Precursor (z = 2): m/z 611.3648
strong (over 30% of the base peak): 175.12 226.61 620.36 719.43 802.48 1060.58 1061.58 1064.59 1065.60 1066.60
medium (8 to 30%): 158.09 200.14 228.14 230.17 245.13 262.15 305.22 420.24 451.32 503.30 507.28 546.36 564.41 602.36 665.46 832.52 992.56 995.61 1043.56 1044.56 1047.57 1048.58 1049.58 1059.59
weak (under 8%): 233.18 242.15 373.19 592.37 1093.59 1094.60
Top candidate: [TMTpro]-DSLVLQSR
Probability: 0.99
Theoretical neutral mass: 1220.7049 Da
Precursor mass error: +8.3 ppm
Intensity explained: 33%
Bond coverage: 7 of 7
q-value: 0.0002
Species: Mus musculus
Precursor neutral mass: 1220.715 Da
Peak annotations:
y1: 175.12
y2: 262.15
y4: 503.30
y5: 602.36
y7: 802.48
b1: 420.24
b2: 507.28
b3: 620.36
b4: 719.43
b5: 832.52
y1-NH3: 158.09
y2-NH3: 245.13
y3-NH3: 373.19
a3: 592.37
cleaved tag: 305.22

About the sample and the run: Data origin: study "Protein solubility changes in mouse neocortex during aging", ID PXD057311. Sampled organism(s): Mus musculus. Neocortex tissue fractions run on short gels, in-gel trypsin digestion, TMT 18-plex labelling, pooling, basic pH reverse phase fractionation, nano C18 LC-MS/MS (90 min gradient) in data-dependent HCD mode on an Orbitrap. Experimental condition: run type: fraction series; material: neocortex; fraction: basic pH fraction 64. The enzyme used for digestion was trypsin. The fragmentation method was HCD, and the measurements were made on Orbitrap Exploris 480.